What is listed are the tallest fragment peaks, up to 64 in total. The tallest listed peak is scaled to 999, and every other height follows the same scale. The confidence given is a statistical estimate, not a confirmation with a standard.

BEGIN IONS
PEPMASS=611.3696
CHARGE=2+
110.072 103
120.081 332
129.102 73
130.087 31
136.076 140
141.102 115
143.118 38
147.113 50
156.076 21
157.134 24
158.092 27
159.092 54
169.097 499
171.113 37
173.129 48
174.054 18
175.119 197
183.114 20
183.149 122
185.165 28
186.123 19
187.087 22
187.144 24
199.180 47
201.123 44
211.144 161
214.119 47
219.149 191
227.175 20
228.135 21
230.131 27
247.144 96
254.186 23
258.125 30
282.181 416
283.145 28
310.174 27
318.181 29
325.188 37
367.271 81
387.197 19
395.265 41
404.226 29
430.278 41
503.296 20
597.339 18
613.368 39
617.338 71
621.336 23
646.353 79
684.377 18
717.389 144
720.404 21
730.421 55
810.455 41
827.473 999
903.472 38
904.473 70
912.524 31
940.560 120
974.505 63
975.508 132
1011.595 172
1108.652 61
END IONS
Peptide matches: {"IPALPLNVTQR": "99%"}
Mods: none
Calculated mass: 1220.7241 Da
Share of listed intensity explained: 61%
Cleavages seen: 9 of 10
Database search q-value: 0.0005
Source protein: Rotatin (LOC118266764, A0A9R0E4F0)
Fragment assignments: {"internal-PA-CO": 141.102, "y1-NH3": 158.092, "internal-PA": 169.097, "internal-VT-CO": 173.129, "y1": 175.119, "internal-VT-H2O": 183.114, "a2": 183.149, "internal-NV-CO": 186.123, "internal-VT": 201.123, "b2": 211.144, "internal-NV": 214.119, "internal-LN": 228.135, "a3": 254.186, "b3": 282.181, "internal-PLN": 325.188, "a4": 367.271, "y3-NH3": 387.197, "b4": 395.265, "y3": 404.226, "y4": 503.296, "y5": 617.338, "y6": 730.421, "y7-NH3": 810.455, "y7": 827.473, "y8": 940.560, "y9": 1011.595, "y10": 1108.652}

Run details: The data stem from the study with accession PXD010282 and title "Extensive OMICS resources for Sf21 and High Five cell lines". The study covers Spodoptera frugiperda and Trichoplusia ni. Conditions of this sample: strain: Sf21; material: cells; extract: tryptic peptides, high pH reversed-phase prefractionated; method: MaxQuant Andromeda peak list, HCD FTMS. Proteins were subjected to digestion with trypsin. Fragments with a clear isotope pattern were recalculated as singly charged ions.